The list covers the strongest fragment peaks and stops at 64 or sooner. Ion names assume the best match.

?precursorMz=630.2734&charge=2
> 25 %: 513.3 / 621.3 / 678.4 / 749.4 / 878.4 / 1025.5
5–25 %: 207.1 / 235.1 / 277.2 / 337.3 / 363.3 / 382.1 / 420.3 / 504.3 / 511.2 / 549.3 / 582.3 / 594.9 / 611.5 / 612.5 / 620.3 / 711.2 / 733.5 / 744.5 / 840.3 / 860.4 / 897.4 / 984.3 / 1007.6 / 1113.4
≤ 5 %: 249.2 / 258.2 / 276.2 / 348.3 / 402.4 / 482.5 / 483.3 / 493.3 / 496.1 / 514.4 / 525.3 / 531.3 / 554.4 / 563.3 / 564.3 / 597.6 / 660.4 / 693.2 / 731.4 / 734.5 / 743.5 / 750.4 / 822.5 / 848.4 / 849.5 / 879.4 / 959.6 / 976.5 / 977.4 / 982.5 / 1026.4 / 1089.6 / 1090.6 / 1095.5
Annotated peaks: 276.2 y2 | 363.3 y3 | 420.3 y4 | 549.3 y5 | 678.4 y6 | 749.4 y7 | 878.4 y8 | 1025.5 y9 | 513.3 y9^2 | 594.9 y10^2 | 235.1 b2 | 382.1 b3 | 511.2 b4 | 582.3 b5 | 711.2 b6 | 840.3 b7 | 897.4 b8 | 984.3 b9 | 1113.4 b10 | 258.2 y2-H2O | 402.4 y4-H2O | 531.3 y5-H2O | 660.4 y6-H2O | 731.4 y7-H2O | 860.4 y8-H2O | 1007.6 y9-H2O | 493.3 b4-H2O | 564.3 b5-H2O | 693.2 b6-H2O | 822.5 b7-H2O | 1095.5 b10-H2O | 207.1 a2 | 483.3 a4 | 621.3 precursor-H2O^2 | 750.4 y7 M+1 | 1026.4 y9 M+1
Leading candidate: AYFEAEEGSEK (near certain, 99%)
Mods: none | Formula: C55H78N12O22 | Calculated monoisotopic mass: 1258.5354 Da | Precursor mass error: -2.5 ppm | Explained intensity: 84% | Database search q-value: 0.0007

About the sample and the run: The sample is from Bacteroides thetaiotaomicron. Experimental condition: strain: 3731. Protein digestion was performed with trypsin. Spectra were acquired by CID fragmentation; the instrument was LTQ Orbitrap Classic. Fragment masses are of low resolution, good to about 0.5 m/z.